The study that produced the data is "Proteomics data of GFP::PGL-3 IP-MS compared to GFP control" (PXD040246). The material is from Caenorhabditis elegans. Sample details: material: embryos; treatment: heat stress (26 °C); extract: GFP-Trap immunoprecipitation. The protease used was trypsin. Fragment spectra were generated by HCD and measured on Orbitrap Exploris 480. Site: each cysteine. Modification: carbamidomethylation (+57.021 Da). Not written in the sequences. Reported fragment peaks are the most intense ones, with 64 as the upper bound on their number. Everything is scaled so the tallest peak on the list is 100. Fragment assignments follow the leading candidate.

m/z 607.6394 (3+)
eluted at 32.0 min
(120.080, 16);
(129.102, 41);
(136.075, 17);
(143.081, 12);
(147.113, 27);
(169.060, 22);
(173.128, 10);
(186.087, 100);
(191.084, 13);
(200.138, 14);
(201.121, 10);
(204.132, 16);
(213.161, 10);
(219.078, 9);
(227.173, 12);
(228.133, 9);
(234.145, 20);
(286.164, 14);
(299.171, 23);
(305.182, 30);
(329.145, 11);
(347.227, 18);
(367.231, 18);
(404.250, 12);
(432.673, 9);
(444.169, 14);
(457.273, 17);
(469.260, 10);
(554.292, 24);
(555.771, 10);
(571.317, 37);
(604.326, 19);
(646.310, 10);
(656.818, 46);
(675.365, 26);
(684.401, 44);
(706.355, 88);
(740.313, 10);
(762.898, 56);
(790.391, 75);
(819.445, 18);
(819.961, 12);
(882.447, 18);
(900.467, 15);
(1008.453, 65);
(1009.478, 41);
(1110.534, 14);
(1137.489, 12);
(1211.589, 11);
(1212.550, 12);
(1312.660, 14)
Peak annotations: 790.391: y7 | 1008.453: y9 | 684.401: b6 | 129.102: y1-18 | 571.317: b5 | 147.113: y1 | 675.365: y6 | 554.292: b5-17 | 234.145: y2 | 604.326: y5 | 347.227: y3 | 457.273: b4 | 900.467: b8 | 444.169: int(DAQE) | 286.164: b5(2+) | 1137.489: y10 | 329.145: int(AQE)
Candidates:
#1 KSQINIESMDAQEISK (confidence 0.99)
Chemical formula: C75H129N21O29S
Calculated monoisotopic mass: 1819.8986 Da
Precursor mass error: -1.2 ppm
Matched intensity: 39%
Bond coverage: 11 of 15
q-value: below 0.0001
Measured neutral mass: 1819.896 Da
Order taken from the database: K1-I4, Q12-E13